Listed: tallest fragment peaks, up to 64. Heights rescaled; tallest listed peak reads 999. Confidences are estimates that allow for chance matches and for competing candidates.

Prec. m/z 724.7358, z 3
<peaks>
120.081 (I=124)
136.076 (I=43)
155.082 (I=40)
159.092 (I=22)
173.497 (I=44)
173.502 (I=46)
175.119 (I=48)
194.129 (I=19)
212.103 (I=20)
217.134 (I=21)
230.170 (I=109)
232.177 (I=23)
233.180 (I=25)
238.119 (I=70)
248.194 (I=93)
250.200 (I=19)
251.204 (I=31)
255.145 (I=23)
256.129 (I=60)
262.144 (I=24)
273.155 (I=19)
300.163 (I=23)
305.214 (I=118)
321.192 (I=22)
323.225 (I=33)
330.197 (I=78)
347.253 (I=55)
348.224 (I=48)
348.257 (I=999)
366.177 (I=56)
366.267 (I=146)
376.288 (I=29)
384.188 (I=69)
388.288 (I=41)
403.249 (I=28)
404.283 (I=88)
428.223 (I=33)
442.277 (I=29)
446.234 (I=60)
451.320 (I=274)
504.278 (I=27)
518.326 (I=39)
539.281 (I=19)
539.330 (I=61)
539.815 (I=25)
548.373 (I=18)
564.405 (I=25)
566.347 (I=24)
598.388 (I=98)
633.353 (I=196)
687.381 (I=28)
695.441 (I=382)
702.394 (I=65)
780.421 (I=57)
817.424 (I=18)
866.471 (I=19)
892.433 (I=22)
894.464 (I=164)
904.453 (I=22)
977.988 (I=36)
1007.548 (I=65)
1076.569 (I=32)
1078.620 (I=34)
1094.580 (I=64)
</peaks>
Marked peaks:
m/z 451.320: y1
m/z 598.388: y2
m/z 695.441: y3
m/z 348.224: y3(2+)
m/z 1078.620: y7
m/z 539.815: y7(2+)
m/z 404.283: b1
m/z 518.326: b2
m/z 633.353: b3
m/z 780.421: b4
m/z 894.464: b5
m/z 1007.548: b6
m/z 1094.580: b7
m/z 1076.569: b7-18
m/z 376.288: a1
m/z 866.471: a5
m/z 238.119: PGT-18 internal
m/z 256.129: PGT internal
m/z 384.188: PGTQ internal
m/z 120.081: imm. F
m/z 305.214: whole tag
Top hit: (+304.21)-VNDFNLSPGTQPFK(+304.21)
ID confidence: 99%
Formula: C87[13C]14H156N20[15N]4O28; Calculated monoisotopic mass: 2171.1872 Da; Mass error: -0.7 ppm; Bonds covered: 10 of 13; Protein's organism: Rattus norvegicus

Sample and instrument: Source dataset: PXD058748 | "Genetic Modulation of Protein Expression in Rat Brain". Sample from Rattus norvegicus. Recorded for this sample: material: whole brain. Proteolysis: trypsin. MS/MS on Orbitrap Fusion, fragmentation by HCD.